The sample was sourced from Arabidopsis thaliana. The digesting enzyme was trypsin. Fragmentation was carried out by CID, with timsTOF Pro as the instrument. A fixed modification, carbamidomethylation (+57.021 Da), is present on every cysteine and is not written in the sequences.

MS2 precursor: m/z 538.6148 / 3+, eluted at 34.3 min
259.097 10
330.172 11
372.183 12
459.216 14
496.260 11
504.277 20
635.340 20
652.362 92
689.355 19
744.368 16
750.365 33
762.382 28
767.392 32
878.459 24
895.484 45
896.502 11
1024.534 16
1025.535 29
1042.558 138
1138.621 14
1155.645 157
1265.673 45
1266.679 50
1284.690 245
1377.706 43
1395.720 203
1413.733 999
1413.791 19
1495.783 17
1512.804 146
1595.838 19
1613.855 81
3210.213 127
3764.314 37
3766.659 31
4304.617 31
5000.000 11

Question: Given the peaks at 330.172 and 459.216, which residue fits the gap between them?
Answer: The distance between the peaks is 129.044, which fits the residue mass of glutamate (E), 129.043.

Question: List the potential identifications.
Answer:
1. TVEEIFKDYSARR 99%

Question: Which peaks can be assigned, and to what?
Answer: 1413.733 (y11+) | 1284.690 (y10+) | 1395.720 (y11-H2O+) | 1155.645 (y9+) | 1512.804 (y12+) | 1042.558 (y8+) | 652.362 (y5+) | 1613.855 (p+) | 1266.679 (y10-H2O+) | 895.484 (y7+) | 750.365 (y6-NH3+) | 767.392 (y6+) | 1025.535 (y8-NH3+) | 878.459 (y7-NH3+) | 635.340 (y5-NH3+) | 1495.783 (y12-NH3+) | 459.216 (b4+) | 1138.621 (y9-NH3+) | 372.183 (int(EEI)) | 330.172 (b3+) | 259.097 (int(EE))

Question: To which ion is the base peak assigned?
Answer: For m/z 1413.733, the assignment is y11+: the last 11 residues (EEIFKDYSARR), charge 1+.

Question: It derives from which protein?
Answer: PHD finger protein ALFIN-LIKE 2 (AL2, Q9SRM4), residues 12 to 24.